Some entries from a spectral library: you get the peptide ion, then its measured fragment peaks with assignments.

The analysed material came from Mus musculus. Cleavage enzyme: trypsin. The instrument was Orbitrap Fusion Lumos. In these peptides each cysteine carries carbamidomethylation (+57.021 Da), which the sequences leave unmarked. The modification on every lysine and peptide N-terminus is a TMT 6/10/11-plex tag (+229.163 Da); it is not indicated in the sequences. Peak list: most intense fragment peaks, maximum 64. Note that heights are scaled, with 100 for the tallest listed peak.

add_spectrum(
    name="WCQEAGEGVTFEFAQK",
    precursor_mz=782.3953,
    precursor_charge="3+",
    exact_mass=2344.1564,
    ms2=[
    (120.081, 55, "Imm-F"),
    (133.043, 6, "Imm-C(cam)"),
    (136.076, 11),
    (173.150, 5),
    (175.119, 5),
    (176.160, 8),
    (187.072, 15, "internal-GE"),
    (188.160, 5),
    (221.129, 26, "internal-TF-CO"),
    (230.171, 100, "cleaved tag"),
    (240.135, 10, "internal-GVT-H2O"),
    (244.093, 9, "internal-GEG"),
    (248.181, 19),
    (249.124, 23, "internal-TF"),
    (258.109, 8, "internal-QE"),
    (258.145, 6, "internal-GVT"),
    (277.119, 13, "internal-FE"),
    (297.157, 6),
    (329.239, 6),
    (331.218, 6),
    (359.213, 9),
    (376.276, 77, "y1+"),
    (377.239, 5),
    (416.250, 17, "b1+"),
    (417.195, 9),
    (487.309, 11, "y2-NH3+"),
    (488.256, 6),
    (489.361, 12),
    (493.290, 6),
    (504.335, 39, "y2+"),
    (547.341, 5),
    (573.824, 13),
    (575.372, 44, "y3+"),
    (576.281, 15, "b2+"),
    (589.392, 6),
    (593.307, 7),
    (607.346, 10),
    (616.314, 11),
    (657.870, 5),
    (676.344, 6, "a3+"),
    (704.339, 20, "b3+"),
    (722.441, 34, "y4+"),
    (729.435, 5),
    (730.399, 5),
    (734.907, 5),
    (789.471, 6),
    (805.387, 12, "a4+"),
    (833.382, 44, "b4+"),
    (851.483, 15, "y5+"),
    (876.466, 6),
    (877.471, 8),
    (904.419, 31, "b5+"),
    (961.440, 25, "b6+"),
    (975.536, 5),
    (976.537, 8),
    (998.550, 7, "y6+"),
    (1062.486, 8, "a7+"),
    (1075.607, 7),
    (1090.481, 26, "b7+"),
    (1099.598, 5, "y7+"),
    (1147.503, 33, "b8+"),
    (1218.578, 9, "a9+"),
    (1246.572, 7, "b9+"),
    (1329.609, 7, "b10-H2O+")
]
)
Chance of being right: 99%

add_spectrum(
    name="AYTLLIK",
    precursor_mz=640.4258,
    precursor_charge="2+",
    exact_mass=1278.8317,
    ms2=[
    (120.081, 58),
    (133.043, 6),
    (136.076, 9, "Imm-Y"),
    (173.150, 5),
    (175.119, 5),
    (176.160, 5),
    (186.153, 5),
    (188.160, 7),
    (217.134, 8),
    (221.129, 7),
    (230.171, 84, "cleaved tag"),
    (235.120, 5),
    (245.129, 5),
    (248.181, 100),
    (249.124, 4),
    (273.213, 9, "a1+"),
    (301.208, 16, "b1+"),
    (315.260, 4),
    (328.167, 7),
    (343.255, 6),
    (359.214, 4),
    (361.213, 4),
    (376.277, 45, "y1+"),
    (389.766, 5),
    (390.756, 8),
    (391.549, 4),
    (400.277, 4, "y5-NH3++"),
    (403.764, 4),
    (404.753, 5),
    (425.220, 6),
    (436.277, 4, "a2+"),
    (452.261, 4),
    (458.296, 11),
    (463.309, 17),
    (464.271, 8, "b2+"),
    (472.292, 13),
    (477.325, 5),
    (486.285, 5),
    (489.361, 11, "y2+"),
    (506.283, 6),
    (506.804, 9),
    (514.796, 15),
    (523.346, 5),
    (541.315, 12),
    (560.325, 4),
    (565.320, 12, "b3+"),
    (572.822, 7),
    (577.353, 19),
    (586.820, 13),
    (602.445, 6, "y3+"),
    (653.319, 4),
    (678.405, 13, "b4+"),
    (690.437, 5),
    (715.531, 4, "y4+"),
    (791.489, 12, "b5+"),
    (816.577, 4, "y5+"),
    (817.391, 7),
    (904.572, 4, "b6+"),
    (943.578, 5),
    (979.641, 4, "y6+"),
    (1028.584, 5),
    (1121.715, 4),
    (1122.716, 7),
    (1125.725, 4)
]
)
Chance of being right: 99%

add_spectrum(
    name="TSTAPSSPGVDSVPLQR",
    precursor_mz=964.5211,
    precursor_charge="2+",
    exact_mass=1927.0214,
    ms2=[
    (138.055, 6),
    (155.082, 7, "internal-PG"),
    (158.093, 8, "y1-NH3+"),
    (175.119, 35, "y1+"),
    (175.156, 6),
    (176.160, 8),
    (183.149, 14, "internal-PL-CO"),
    (186.153, 7),
    (188.160, 7),
    (211.144, 16, "internal-PL"),
    (230.170, 66, "cleaved tag"),
    (242.150, 9, "internal-LQ"),
    (243.145, 6),
    (254.114, 9),
    (254.150, 13, "internal-PGV"),
    (268.141, 9),
    (269.125, 7),
    (286.151, 22, "y2-NH3+"),
    (287.192, 11),
    (303.178, 10, "y2+"),
    (303.223, 18, "a1+"),
    (331.218, 35, "b1+"),
    (339.203, 21, "internal-PLQ"),
    (369.177, 33, "internal-PSSP"),
    (390.256, 10, "a2+"),
    (400.241, 7, "b2-H2O+"),
    (418.250, 47, "b2+"),
    (438.198, 9),
    (453.283, 8),
    (456.210, 11, "internal-PGVDS"),
    (475.272, 15),
    (479.262, 7),
    (489.288, 6),
    (491.303, 32, "a3+"),
    (496.288, 41, "y4-NH3+"),
    (501.287, 16, "b3-H2O+"),
    (513.315, 49, "y4+"),
    (518.315, 9),
    (519.298, 67, "b3+"),
    (537.268, 11),
    (546.310, 11),
    (562.341, 30, "a4+"),
    (572.326, 9, "b4-H2O+"),
    (590.335, 55, "b4+"),
    (612.384, 11, "y5+"),
    (640.294, 10),
    (699.416, 100, "y6+"),
    (774.421, 10, "b6+"),
    (814.442, 6, "y7+"),
    (815.446, 8),
    (826.392, 7),
    (833.456, 7, "a7+"),
    (861.452, 21, "b7+"),
    (1015.526, 12, "b9+"),
    (1067.584, 25, "y10+"),
    (1155.618, 6),
    (1229.625, 9, "b11+"),
    (1241.652, 7, "y12+"),
    (1320.696, 7, "y13-H2O+"),
    (1338.701, 38, "y13+"),
    (1409.735, 11, "y14+"),
    (1597.812, 11, "y16+"),
    (1698.864, 7),
    (1770.904, 12)
]
)
Chance of being right: 99%

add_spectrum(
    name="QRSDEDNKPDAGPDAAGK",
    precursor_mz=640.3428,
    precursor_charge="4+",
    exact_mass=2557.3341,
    ms2=[
    (175.119, 15),
    (213.087, 16),
    (230.171, 84, "cleaved tag"),
    (255.146, 10),
    (270.109, 9, "internal-GPD"),
    (284.125, 10, "internal-PDA"),
    (312.167, 12),
    (322.706, 8),
    (329.690, 12),
    (358.699, 37, "b4++"),
    (376.276, 34, "y1+"),
    (430.241, 15),
    (433.298, 87, "y2+"),
    (468.593, 9),
    (480.733, 31, "b6++"),
    (504.335, 59, "y3+"),
    (548.618, 53, "b10+++"),
    (548.953, 61, "b10+++ M+1"),
    (565.312, 10),
    (575.372, 47, "y4+"),
    (587.335, 13, "internal-DNK"),
    (591.639, 11),
    (594.291, 8),
    (608.331, 84),
    (608.833, 100),
    (618.804, 8),
    (631.813, 8),
    (636.393, 12),
    (658.373, 14),
    (661.998, 25, "b14+++"),
    (662.332, 34, "b14+++ M+1"),
    (665.330, 8),
    (684.389, 8, "internal-DNKP"),
    (690.399, 19, "y5+"),
    (699.363, 9, "b4-NH3+"),
    (702.387, 9),
    (707.871, 8, "b8-NH3++"),
    (716.387, 15, "b4+"),
    (722.350, 7),
    (729.410, 19),
    (787.450, 11, "y6+"),
    (800.446, 11),
    (801.406, 9),
    (802.415, 10),
    (822.424, 22, "b10++"),
    (844.471, 10, "y7+"),
    (851.392, 20),
    (886.953, 10),
    (891.431, 10),
    (915.509, 16, "y8+"),
    (928.457, 9),
    (960.458, 18, "b6+"),
    (992.990, 10),
    (1009.460, 8),
    (1051.464, 12),
    (1058.529, 7),
    (1059.529, 8),
    (1060.535, 9),
    (1091.526, 9),
    (1122.503, 15),
    (1123.499, 26),
    (1123.594, 9),
    (1125.510, 18),
    (1127.589, 9, "y10+")
]
)
Chance of being right: 99%

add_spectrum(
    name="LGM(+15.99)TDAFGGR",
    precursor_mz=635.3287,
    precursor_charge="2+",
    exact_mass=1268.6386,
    ms2=[
    (120.081, 14, "Imm-F"),
    (158.093, 14, "y1-NH3+"),
    (173.150, 4),
    (175.119, 16, "y1+"),
    (176.160, 4),
    (188.160, 6),
    (215.114, 7, "y2-NH3+"),
    (230.171, 79, "cleaved tag"),
    (248.181, 8),
    (272.136, 12, "y3-NH3+"),
    (273.143, 5),
    (273.213, 11),
    (289.162, 5, "y3+"),
    (301.208, 19),
    (315.260, 24, "a1+"),
    (317.227, 5),
    (343.255, 13, "b1+"),
    (374.248, 3),
    (376.276, 8),
    (386.297, 4),
    (400.276, 7, "b2+"),
    (414.292, 12),
    (419.204, 6, "y4-NH3+"),
    (436.231, 4, "y4+"),
    (463.308, 6),
    (483.313, 3, "b3-CH4SO+"),
    (507.268, 60, "y5+"),
    (534.345, 6),
    (577.355, 7),
    (581.315, 6),
    (594.323, 3),
    (603.328, 100, "prec-CH4SO++"),
    (605.383, 4),
    (622.295, 29, "y6+"),
    (627.815, 8),
    (664.387, 4),
    (692.414, 8),
    (699.388, 39, "b5-CH4SO+"),
    (705.417, 3),
    (723.343, 8, "y7+"),
    (731.312, 10),
    (735.424, 6),
    (763.386, 4, "b5+"),
    (770.425, 19, "b6-CH4SO+"),
    (806.461, 3),
    (855.477, 5),
    (863.401, 20, "y9-CH4SO+"),
    (889.498, 4),
    (917.494, 5, "b7-CH4SO+"),
    (968.562, 4),
    (974.515, 5, "b8-CH4SO+"),
    (976.484, 10),
    (1030.498, 4),
    (1031.504, 5),
    (1033.505, 3),
    (1039.597, 4),
    (1047.522, 16),
    (1048.521, 28),
    (1050.531, 20),
    (1051.530, 22),
    (1110.633, 6),
    (1111.632, 9),
    (1113.641, 6),
    (1114.642, 9)
]
)
Chance of being right: 99%

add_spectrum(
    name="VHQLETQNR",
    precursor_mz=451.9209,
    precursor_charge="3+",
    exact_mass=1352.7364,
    ms2=[
    (136.076, 11),
    (158.093, 10, "y1-NH3+"),
    (173.150, 4),
    (175.119, 39, "y1+"),
    (176.160, 4),
    (185.093, 4),
    (195.077, 6),
    (196.145, 9),
    (197.129, 12),
    (212.103, 5, "internal-TQ-H2O"),
    (213.087, 7),
    (214.156, 4),
    (215.140, 3, "internal-LE-CO"),
    (219.655, 49),
    (224.140, 3),
    (225.124, 3, "internal-LE-H2O"),
    (226.083, 3),
    (230.114, 7, "internal-TQ"),
    (230.171, 68, "cleaved tag"),
    (233.653, 24, "b2++"),
    (242.166, 48),
    (243.135, 3, "internal-LE"),
    (247.197, 3),
    (248.181, 9),
    (255.109, 7),
    (271.697, 5),
    (272.136, 15, "y2-NH3+"),
    (283.685, 9),
    (289.163, 6, "y2+"),
    (297.682, 24, "b3++"),
    (301.208, 4),
    (301.244, 49, "a1+"),
    (304.162, 11),
    (323.136, 7),
    (329.240, 100, "b1+"),
    (331.714, 28),
    (341.147, 3),
    (359.214, 3),
    (366.142, 7),
    (376.277, 12),
    (382.184, 4),
    (383.168, 4),
    (385.257, 8),
    (400.195, 8, "y3-NH3+"),
    (410.233, 3, "b5-NH3++"),
    (417.221, 9, "y3+"),
    (419.735, 4),
    (422.309, 3),
    (438.304, 23, "a2+"),
    (466.298, 88, "b2+"),
    (474.243, 4),
    (483.325, 5),
    (495.742, 6),
    (501.243, 5, "y4-NH3+"),
    (505.319, 3),
    (518.269, 34, "y4+"),
    (566.363, 5, "a3+"),
    (570.310, 3),
    (594.357, 12, "b3+"),
    (600.357, 5),
    (629.301, 13, "y5-H2O+"),
    (647.312, 32, "y5+"),
    (760.396, 19, "y6+"),
    (871.428, 7, "y7-NH3+")
]
)
Chance of being right: 99%